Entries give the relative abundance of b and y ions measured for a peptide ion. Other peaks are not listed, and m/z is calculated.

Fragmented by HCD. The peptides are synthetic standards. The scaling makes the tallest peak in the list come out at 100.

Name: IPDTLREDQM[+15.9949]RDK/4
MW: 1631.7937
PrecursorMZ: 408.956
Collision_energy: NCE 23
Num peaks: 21
147.113 1 y1
211.144 1 b2
262.140 1 y2
283.142 1 y4(2+)
326.171 1 b3
347.171 2 y5(2+)
404.685 1 y6(2+)
418.241 1 y3
427.219 1 b4
436.551 1 y10(3+)
457.894 1 b11(3+)
470.740 1 b8(2+)
474.893 7 y11(3+)
496.237 1 b12(3+)
507.244 100 y12(3+)
547.256 1 y8(2+)
565.276 1 y4
603.798 1 y9(2+)
654.322 2 y10(2+)
693.335 1 y5
711.836 3 y11(2+)

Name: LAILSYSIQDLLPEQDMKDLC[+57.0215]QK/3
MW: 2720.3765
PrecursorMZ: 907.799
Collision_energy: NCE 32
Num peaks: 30
147.113 13 y1
185.128 65 b2
275.171 6 y2
298.213 69 b3
411.297 8 b4
435.202 12 y3
498.329 5 b5
548.286 12 y4
583.271 3 y9(2+)
661.392 2 b6
663.313 8 y5
696.318 48 y11(2+)
752.860 10 y12(2+)
791.408 8 y6
809.402 6 y13(2+)
866.916 8 y14(2+)
922.448 20 y7
930.945 13 y15(2+)
987.487 8 y16(2+)
1031.003 15 y17(2+)
1037.475 7 y8
1104.594 6 b10
1112.535 11 y18(2+)
1156.051 22 y19(2+)
1165.534 5 y9
1212.593 13 y20(2+)
1391.629 100 y11
1504.713 13 y12
1617.797 4 y13
1732.824 5 y14

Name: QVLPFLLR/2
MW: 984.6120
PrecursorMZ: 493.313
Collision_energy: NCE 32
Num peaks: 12
175.119 8 y1
228.134 15 b2
274.681 1 y4(2+)
288.203 4 y2
323.208 47 y5(2+)
341.218 4 b3
379.750 1 y6(2+)
401.287 9 y3
548.355 14 y4
645.408 100 y5
758.492 41 y6
857.561 3 y7

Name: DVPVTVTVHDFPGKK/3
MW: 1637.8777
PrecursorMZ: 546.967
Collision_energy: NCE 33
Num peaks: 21
147.113 30 y1
215.103 23 b2
275.208 4 y2
312.155 2 b3
332.229 4 y3
414.722 19 y7(2+)
429.282 27 y4
514.780 23 y9(2+)
564.314 15 y10(2+)
576.350 22 y5
614.838 100 y11(2+)
654.335 1 b12(2+)
664.372 41 y12(2+)
691.377 20 y6
712.898 52 y13(2+)
762.433 3 y14(2+)
828.436 22 y7
927.505 9 y8
1028.552 21 y9
1127.621 6 y10
1228.668 11 y11

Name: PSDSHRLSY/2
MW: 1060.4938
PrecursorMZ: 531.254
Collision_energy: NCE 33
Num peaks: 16
182.081 65 y1
185.092 18 b2
269.113 6 y2
300.119 12 b3
338.182 7 y5(2+)
340.659 8 b6(2+)
381.698 9 y6(2+)
382.197 7 y3
397.201 14 b7(2+)
440.717 11 b8(2+)
482.728 25 y8(2+)
538.298 8 y4
675.357 15 y5
762.389 47 y6
877.416 42 y7
964.448 100 y8

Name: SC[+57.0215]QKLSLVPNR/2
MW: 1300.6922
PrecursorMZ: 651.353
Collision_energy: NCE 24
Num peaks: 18
175.119 10 y1
248.070 25 b2
376.129 16 b3
386.215 100 y3
463.793 5 y8(2+)
485.283 33 y4
504.223 14 b4
527.822 19 y9(2+)
598.367 17 y5
607.837 10 y10(2+)
617.308 34 b5
685.399 87 y6
704.340 14 b6
798.483 71 y7
817.424 13 b7
916.492 48 b8
926.578 32 y8
1054.637 16 y9

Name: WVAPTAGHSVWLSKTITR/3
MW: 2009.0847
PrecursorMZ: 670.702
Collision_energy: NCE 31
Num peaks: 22
175.119 11 y1
286.155 46 b2
353.216 2 y6(2+)
357.192 16 b3
389.251 2 y3
490.298 12 y4
502.798 2 y8(2+)
618.393 5 y5
653.341 6 b12(2+)
664.378 12 y11(2+)
692.888 9 y12(2+)
705.425 17 y6
728.407 11 y13(2+)
778.931 16 y14(2+)
811.428 2 b15(2+)
827.457 96 y15(2+)
862.976 100 y16(2+)
907.442 2 b9
912.510 15 y17(2+)
1004.589 18 y8
1103.657 9 y9
1190.689 12 y10

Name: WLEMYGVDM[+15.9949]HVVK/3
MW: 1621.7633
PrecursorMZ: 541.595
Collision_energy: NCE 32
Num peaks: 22
147.113 85 y1
173.128 7 y3(2+)
241.658 4 y4(2+)
246.181 49 y2
300.171 30 b2
315.176 18 y5(2+)
345.250 21 y3
372.689 14 y6(2+)
422.223 13 y7(2+)
429.213 31 b3
450.734 22 y8(2+)
482.309 18 y4
532.266 60 y9(2+)
597.786 22 y10(2+)
629.344 28 y5
662.307 10 y11(2+)
718.849 7 y12(2+)
744.371 86 y6
843.439 19 y7
900.461 100 y8
1063.524 58 y9
1194.565 15 y10

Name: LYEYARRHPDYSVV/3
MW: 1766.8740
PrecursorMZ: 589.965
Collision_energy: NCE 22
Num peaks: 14
118.086 21 y1
217.155 4 y2
277.155 2 b2
304.187 1 y3
467.250 1 y4
545.283 6 b8(2+)
651.323 4 b10(2+)
679.330 1 y6
681.849 2 y11(2+)
732.855 3 b11(2+)
746.371 13 y12(2+)
776.371 44 b12(2+)
825.905 100 b13(2+)
827.902 6 y13(2+)

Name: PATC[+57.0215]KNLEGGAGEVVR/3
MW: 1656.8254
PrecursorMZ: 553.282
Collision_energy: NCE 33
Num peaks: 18
169.097 27 b2
175.119 26 y1
270.145 8 b3
373.256 12 y3
393.202 7 b7(2+)
430.175 6 b4
457.724 5 b8(2+)
558.270 9 b5
559.320 38 y5
614.836 12 y12(2+)
630.357 16 y6
687.378 23 y7
694.851 8 y13(2+)
744.400 100 y8
780.894 29 y15(2+)
873.442 37 y9
986.527 12 y10
1100.569 11 y11